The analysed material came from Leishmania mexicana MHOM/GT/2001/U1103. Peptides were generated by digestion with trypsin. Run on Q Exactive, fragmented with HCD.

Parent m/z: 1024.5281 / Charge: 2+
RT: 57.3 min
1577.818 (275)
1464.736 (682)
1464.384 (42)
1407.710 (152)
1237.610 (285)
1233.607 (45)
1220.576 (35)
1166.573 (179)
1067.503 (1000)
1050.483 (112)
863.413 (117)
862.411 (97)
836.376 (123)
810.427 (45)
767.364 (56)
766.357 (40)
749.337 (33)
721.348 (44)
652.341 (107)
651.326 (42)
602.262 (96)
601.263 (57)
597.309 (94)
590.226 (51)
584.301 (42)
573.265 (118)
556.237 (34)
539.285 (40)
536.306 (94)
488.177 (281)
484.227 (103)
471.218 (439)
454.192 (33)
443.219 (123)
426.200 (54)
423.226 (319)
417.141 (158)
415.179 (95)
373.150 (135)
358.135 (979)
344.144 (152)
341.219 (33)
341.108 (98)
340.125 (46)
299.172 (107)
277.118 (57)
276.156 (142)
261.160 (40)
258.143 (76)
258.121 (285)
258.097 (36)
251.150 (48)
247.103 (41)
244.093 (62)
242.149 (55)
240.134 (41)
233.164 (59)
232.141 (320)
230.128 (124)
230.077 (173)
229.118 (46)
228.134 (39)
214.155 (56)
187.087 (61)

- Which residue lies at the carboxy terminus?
  The residue is arginine (R).

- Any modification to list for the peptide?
  Yes, this peptide carries carbamidomethylation on C12.

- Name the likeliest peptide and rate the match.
  1. NDQLIGGLAVPC(+57.02)NVLHDGR (prob. 90%)

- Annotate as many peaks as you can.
  214.155 [QL-CO internal], 228.134 [IGG internal], 230.077 [b2], 232.141 [y2], 242.149 [QL internal], 244.093 [DQ internal], 251.150 [LH internal], 299.172 [GGLA internal], 340.125 [b3-H2O], 341.108 [b3-NH3], 341.219 [LIGG internal], 358.135 [b3], 454.192 [b4-NH3], 471.218 [b4], 484.227 [y4], 584.301 [b5], 597.309 [y5], 721.348 [PC(+57.02)NVLH internal], 810.427 [y7], 1050.483 [y9-NH3], 1067.503 [y9], 1166.573 [y10], 1220.576 [y11-NH3], 1237.610 [y11], 1407.710 [y13], 1464.736 [y14], 1577.818 [y15]